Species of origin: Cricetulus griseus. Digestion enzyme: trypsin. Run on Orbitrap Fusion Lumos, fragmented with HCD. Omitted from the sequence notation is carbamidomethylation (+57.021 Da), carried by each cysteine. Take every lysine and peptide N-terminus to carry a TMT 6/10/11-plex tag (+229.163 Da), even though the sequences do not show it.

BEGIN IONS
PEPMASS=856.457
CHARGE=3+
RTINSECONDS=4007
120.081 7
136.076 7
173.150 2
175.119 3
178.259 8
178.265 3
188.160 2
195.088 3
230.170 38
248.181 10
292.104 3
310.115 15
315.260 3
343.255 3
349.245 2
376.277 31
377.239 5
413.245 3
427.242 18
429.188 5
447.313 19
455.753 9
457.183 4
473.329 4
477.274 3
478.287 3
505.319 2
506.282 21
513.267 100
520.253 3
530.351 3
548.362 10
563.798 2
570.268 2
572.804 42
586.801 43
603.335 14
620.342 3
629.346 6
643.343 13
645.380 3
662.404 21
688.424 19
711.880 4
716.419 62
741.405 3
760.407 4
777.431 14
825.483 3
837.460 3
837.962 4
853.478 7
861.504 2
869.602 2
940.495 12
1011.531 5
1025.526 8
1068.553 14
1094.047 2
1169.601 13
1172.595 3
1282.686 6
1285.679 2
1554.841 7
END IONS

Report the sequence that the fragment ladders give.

The precursor at m/z 856.457, charge 3+, has a neutral mass of 2566.349 Da.

y series (read from the C-terminus; start 19.018, water plus a proton):
y1 376.277: +357.259 = K(+229.16)
y2 447.313: +71.036 = A
y3 548.362: +101.049 = T
y4 662.404: +114.042 = N
y5 777.431: +115.027 = D
y6 940.495: +163.064 = Y
y7 1011.531: +71.036 = A
y8 1068.553: +57.022 = G
y9 1169.601: +101.048 = T
y10 1282.686: +113.085 = L/I
Final y -> MH+: 1284.67 = residues not identified by this step

b ladder, read from the N-terminal end, beginning with a proton (1.007):
b1 377.239: +376.232 = F with the terminal +229.16
b2 506.282: +129.043 = E
b3 603.335: +97.053 = P
b4 716.419: +113.084 = L/I
b5 853.478: +137.059 = H
b7 1025.526: +172.048 = possibly D + G (order not shown)
b8 1172.595: +147.069 = F
b9 1285.679: +113.084 = L/I

Sequence with mass gaps: FEPLH<172.048>FLLTGAYDNTAK. Read L as L or I.

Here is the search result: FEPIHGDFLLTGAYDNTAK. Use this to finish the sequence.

172.048: GD, 172.048 by calculation
Its calculated mass is 2566.347 Da, and the precursor gives 2566.349.

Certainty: 99%
Interpreted peaks: {"immonium F": 120.081, "immonium Y": 136.076, "int HG": 195.088, "tag ion": 230.170, "int HGD": 310.115, "a1": 349.245, "y1": 376.277, "b1": 377.239, "b5^2": 427.242, "y2": 447.313, "b6^2": 455.753, "int HGDF": 457.183, "a2": 478.287, "b2": 506.282, "b7^2": 513.267, "int PIHGD": 520.253, "y3-18": 530.351, "y3": 548.362, "b8^2": 586.801, "b3": 603.335, "b9^2": 643.343, "y4-17": 645.380, "y4": 662.404, "a4": 688.424, "b4": 716.419, "b11-18^2": 741.405, "y5-17": 760.407, "y5": 777.431, "a5": 825.483, "b5": 853.478, "y6": 940.495, "y7": 1011.531, "b7": 1025.526, "y8": 1068.553, "y9": 1169.601, "b8": 1172.595, "y10": 1282.686, "b9": 1285.679}